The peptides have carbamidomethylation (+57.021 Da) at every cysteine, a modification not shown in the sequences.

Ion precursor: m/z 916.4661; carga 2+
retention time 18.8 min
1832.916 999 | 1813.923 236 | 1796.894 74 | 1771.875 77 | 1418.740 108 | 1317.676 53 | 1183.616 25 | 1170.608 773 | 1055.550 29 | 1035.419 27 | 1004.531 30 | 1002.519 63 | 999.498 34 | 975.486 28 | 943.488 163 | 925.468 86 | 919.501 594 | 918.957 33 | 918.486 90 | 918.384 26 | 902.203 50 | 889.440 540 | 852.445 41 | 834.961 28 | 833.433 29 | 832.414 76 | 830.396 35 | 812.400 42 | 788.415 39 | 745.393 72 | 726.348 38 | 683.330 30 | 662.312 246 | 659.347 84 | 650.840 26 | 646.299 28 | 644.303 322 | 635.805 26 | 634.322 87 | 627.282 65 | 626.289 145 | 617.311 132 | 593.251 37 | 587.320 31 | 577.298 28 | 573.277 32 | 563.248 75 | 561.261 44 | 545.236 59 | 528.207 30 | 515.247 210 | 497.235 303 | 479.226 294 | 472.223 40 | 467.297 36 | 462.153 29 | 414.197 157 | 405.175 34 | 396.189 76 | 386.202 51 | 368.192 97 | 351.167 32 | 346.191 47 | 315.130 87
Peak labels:
  745.393 y7
  832.414 y8
  889.440 y9
  1002.519 y10
  1170.608 y12
  1317.676 y13
  659.347 y13(2+)
  1418.740 y14
  315.130 b3
  414.197 b4
  515.247 b5
  662.312 b6
  830.396 b8
  943.488 b9
  1055.550 y11-H2O
  577.298 y12-NH3(2+)
  396.189 b4-H2O
  497.235 b5-H2O
  644.303 b6-H2O
  812.400 b8-H2O
  925.468 b9-H2O
  386.202 a4
  634.322 a6
Leading candidate: EQGVTFPAIGSQAAEQAK
Estimated probability: 90%
Formula: C79H126N22O28
Bonds covered: 8 of 17
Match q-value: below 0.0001
Protein: Signal transducing adapter molecule 1 (Stam, P70297)
Neutral mass: 1830.918 Da
Order not fixed by the main ion series: E1-G3, P7-A8, Q12-K18

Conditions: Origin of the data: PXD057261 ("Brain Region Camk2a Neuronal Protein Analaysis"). Species: Mus musculus. Sample conditions: extract: BONCAT-labelled protein enrichment (DBCO beads). The protease used was trypsin. Acquisition was done on timsTOF Pro.